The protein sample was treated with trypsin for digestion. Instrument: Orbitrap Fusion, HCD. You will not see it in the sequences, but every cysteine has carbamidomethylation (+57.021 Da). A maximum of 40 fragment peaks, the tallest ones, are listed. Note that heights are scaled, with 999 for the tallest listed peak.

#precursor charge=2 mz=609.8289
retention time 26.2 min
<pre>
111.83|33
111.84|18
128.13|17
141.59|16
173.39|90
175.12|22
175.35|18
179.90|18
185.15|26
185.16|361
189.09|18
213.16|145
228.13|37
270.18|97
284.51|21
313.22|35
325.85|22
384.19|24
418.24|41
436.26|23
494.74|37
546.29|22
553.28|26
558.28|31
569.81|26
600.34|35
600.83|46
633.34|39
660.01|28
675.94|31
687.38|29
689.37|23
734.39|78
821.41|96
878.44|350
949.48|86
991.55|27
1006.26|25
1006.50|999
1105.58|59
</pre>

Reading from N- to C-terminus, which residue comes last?
R, that is, arginine.

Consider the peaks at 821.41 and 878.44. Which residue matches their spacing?
The gap amounts to 57.03; the matching residue is glycine (G) at residue mass 57.02.

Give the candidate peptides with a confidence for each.
LVGAGSTEMVVR
Est. probability: 0.99

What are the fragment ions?
y10: 1006.50
a2: 185.16
y8: 878.44
b2: 213.16
b3: 270.18
y7: 821.41
y9: 949.48
y6: 734.39
y11: 1105.58
precursor-H2O++: 600.83
y5: 633.34
int(VGA): 228.13
y10-H2O++: 494.74
y11++: 553.28
y1: 175.12
int(ST): 189.09

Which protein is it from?
NADH-quinone oxidoreductase (nqo3, A0A0D8FYQ4), residues 790 to 801.

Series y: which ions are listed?
y1, y5, y6, y7, y8, y9, y10 and y11.

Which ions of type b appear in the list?
b2 and b3.

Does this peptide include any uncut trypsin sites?
Missed sites: 0.